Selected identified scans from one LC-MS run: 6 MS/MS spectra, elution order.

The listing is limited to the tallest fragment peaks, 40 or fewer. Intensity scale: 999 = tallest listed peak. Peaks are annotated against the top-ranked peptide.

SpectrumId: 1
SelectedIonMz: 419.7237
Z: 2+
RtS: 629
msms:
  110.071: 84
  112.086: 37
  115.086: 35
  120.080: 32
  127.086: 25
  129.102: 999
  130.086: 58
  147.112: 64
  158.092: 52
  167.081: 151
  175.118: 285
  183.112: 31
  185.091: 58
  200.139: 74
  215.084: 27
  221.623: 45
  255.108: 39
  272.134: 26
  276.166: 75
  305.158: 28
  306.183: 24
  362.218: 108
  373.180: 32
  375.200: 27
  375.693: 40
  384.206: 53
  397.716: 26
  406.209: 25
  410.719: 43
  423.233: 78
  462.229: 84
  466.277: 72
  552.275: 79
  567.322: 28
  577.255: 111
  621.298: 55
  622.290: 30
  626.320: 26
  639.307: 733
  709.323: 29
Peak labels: [(175.12, "y1 +R"), (423.23, "y3 +TF"), (552.28, "y4 +E"), (639.31, "y5 +S"), (384.21, "y6²⁺ +K"), (200.14, "b2 +AK"), (158.09, "y1-NH3"), (305.16, "y2-NH3"), (406.21, "y3-NH3"), (621.30, "y5-H2O"), (375.20, "y6-H2O²⁺"), (375.69, "y6-NH3²⁺"), (183.11, "b2-NH3"), (410.72, "p-H2O²⁺"), (112.09, "R-NH3 immonium"), (120.08, "F immonium")]
Peptide call: AKSETFR
How sure: secure
Lower-ranked matches: n/a
Matched intensity: 43%
Bond coverage: 5 of 6
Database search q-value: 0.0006
Source protein: Exosome complex component 10 (EXOSC10, Q01780)
Position in protein: 167-173
Order not shown by the fragments: T5-F6

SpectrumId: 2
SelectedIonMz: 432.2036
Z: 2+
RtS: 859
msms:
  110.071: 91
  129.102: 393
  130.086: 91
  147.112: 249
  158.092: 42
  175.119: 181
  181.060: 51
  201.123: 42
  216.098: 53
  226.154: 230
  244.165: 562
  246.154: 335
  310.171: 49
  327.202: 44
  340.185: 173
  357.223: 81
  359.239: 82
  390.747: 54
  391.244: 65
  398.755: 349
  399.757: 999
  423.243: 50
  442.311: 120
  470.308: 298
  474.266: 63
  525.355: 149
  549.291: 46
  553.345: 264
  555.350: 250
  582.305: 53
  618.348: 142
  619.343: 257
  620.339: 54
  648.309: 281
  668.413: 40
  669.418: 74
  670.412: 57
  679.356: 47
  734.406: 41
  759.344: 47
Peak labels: [(175.12, "y1 +R"), (359.24, "y3 +AI"), (474.27, "y4 +D"), (648.31, "y5 +C[+71.0371]"), (216.10, "b2 +SQ"), (158.09, "y1-NH3"), (759.34, "y6-NH3")]
Peptide call: SQC[+71.0371]DAIR
How sure: probable
Lower-ranked matches: n/a
Source protein: WD repeat-containing protein 11 (WDR11, Q9BZH6)
Position in protein: 345-351

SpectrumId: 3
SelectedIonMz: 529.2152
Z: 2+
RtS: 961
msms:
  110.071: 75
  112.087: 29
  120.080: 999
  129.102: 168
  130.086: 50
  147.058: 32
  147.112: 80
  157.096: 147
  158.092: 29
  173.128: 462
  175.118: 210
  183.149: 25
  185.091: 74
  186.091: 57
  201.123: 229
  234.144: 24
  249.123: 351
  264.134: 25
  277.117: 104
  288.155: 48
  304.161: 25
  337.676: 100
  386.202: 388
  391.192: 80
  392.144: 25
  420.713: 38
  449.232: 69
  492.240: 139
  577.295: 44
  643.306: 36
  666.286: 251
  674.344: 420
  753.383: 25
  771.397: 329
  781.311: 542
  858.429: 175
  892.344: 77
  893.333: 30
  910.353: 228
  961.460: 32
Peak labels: [(175.12, "y1 +R"), (304.16, "y2 +E"), (391.19, "y3 +S"), (492.24, "y4 +T"), (666.29, "y5 +C[+71.0371]"), (781.31, "y6 +D"), (910.35, "y7 +E"), (277.12, "b2 +FE"), (392.14, "b3 +D"), (158.09, "y1-NH3"), (892.34, "y7-H2O"), (893.33, "y7-NH3"), (249.12, "a2"), (112.09, "R-NH3 immonium"), (120.08, "F immonium")]
Peptide call: FEDC[+71.0371]TSER
How sure: probable
Lower-ranked matches: n/a
Source protein: Pre-mRNA-splicing factor ATP-dependent RNA helicase DHX16 (DHX16, O60231)
Position in protein: 483-490
Probable co-eluting peptide: SLSPPQSQSK (2+), giving y1 147.11, b2 201.12, y2 234.14, b3 288.16, y4 449.23, y5 577.30, y6 674.34, y7 771.40, y8 858.43

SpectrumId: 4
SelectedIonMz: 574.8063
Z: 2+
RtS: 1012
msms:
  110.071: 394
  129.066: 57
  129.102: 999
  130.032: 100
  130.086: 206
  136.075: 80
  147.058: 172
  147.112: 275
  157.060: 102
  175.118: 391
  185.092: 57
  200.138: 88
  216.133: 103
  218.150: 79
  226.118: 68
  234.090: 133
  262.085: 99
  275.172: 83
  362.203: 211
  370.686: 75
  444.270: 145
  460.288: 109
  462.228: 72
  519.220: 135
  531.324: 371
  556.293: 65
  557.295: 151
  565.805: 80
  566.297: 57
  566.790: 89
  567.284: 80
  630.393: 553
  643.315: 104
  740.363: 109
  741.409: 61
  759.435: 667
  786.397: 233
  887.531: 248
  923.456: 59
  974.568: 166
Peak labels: [(175.12, "y1 +R"), (460.29, "y4 +TAI"), (531.32, "y5 +A"), (630.39, "y6 +V"), (759.44, "y7 +E"), (887.53, "y8 +K"), (444.27, "y8²⁺"), (974.57, "y9 +S"), (262.09, "b2 +C[+71.0371]S"), (519.22, "b4 +KE"), (147.06, "a1"), (234.09, "a2"), (565.81, "p-H2O²⁺"), (566.30, "p-NH3²⁺"), (216.13, "internal SK")]
Peptide call: C[+71.0371]SKEVATAIR
How sure: probable
Lower-ranked matches: n/a
Source protein: Small ribosomal subunit protein uS5 (RPS2, P15880)
Position in protein: 143-152

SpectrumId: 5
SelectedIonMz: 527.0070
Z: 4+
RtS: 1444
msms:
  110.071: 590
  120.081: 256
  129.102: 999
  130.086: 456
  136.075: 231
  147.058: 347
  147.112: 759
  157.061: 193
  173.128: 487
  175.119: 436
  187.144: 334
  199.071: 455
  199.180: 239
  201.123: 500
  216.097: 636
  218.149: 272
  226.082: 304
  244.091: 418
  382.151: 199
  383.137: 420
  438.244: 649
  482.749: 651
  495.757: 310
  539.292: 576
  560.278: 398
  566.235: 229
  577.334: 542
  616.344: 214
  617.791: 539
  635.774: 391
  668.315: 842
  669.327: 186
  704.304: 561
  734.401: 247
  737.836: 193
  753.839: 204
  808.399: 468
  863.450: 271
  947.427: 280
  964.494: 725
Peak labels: [(147.11, "y1 +K"), (734.40, "y6"), (863.45, "y7 +E"), (964.49, "y8 +T"), (482.75, "y8²⁺"), (539.29, "y9²⁺ +I"), (129.10, "y1-H2O"), (130.09, "y1-NH3"), (382.15, "b3-H2O"), (383.14, "b3-NH3"), (566.24, "b5-H2O")]
Peptide call: QPC[+71.0371]PSESDIITEEDKSKK
How sure: probable
Lower-ranked matches: n/a
Source protein: PC4 and SFRS1-interacting protein (PSIP1, O75475)
Position in protein: 202-219

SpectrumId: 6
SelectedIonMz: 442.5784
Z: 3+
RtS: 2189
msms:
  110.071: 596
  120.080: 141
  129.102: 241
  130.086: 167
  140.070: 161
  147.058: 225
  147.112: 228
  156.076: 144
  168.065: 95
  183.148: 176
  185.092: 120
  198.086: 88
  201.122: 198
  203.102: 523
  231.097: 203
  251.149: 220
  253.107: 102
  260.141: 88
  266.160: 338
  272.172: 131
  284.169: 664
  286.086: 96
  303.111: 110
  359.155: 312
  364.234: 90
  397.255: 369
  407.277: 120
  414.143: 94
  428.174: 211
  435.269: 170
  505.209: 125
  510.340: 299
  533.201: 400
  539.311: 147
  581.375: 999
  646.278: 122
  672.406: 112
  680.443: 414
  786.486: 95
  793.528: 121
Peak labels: [(147.11, "y1 +K"), (284.17, "y2 +H"), (397.26, "y3 +L"), (510.34, "y4 +L"), (581.38, "y5 +A"), (680.44, "y6 +V"), (793.53, "y7 +L"), (231.10, "b2 +TE"), (359.16, "b3 +Q"), (533.20, "b4 +C[+71.0371]"), (646.28, "b5 +L"), (129.10, "y1-H2O"), (130.09, "y1-NH3"), (266.16, "y2-H2O"), (203.10, "a2"), (505.21, "a4"), (251.15, "internal LH"), (303.11, "internal QC[+71.0371]"), (364.23, "internal LLH"), (435.27, "internal ALLH"), (110.07, "H immonium")]
Peptide call: TEQC[+71.0371]LVALLHK
How sure: probable
Lower-ranked matches: n/a
Source protein: Tyrosine-protein kinase BAZ1B (BAZ1B, Q9UIG0)
Position in protein: 1432-1442

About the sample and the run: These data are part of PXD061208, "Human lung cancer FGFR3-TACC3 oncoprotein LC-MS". Source species: Homo sapiens. The protease here was trypsin. MS/MS on Orbitrap Exploris 480, fragmentation by HCD.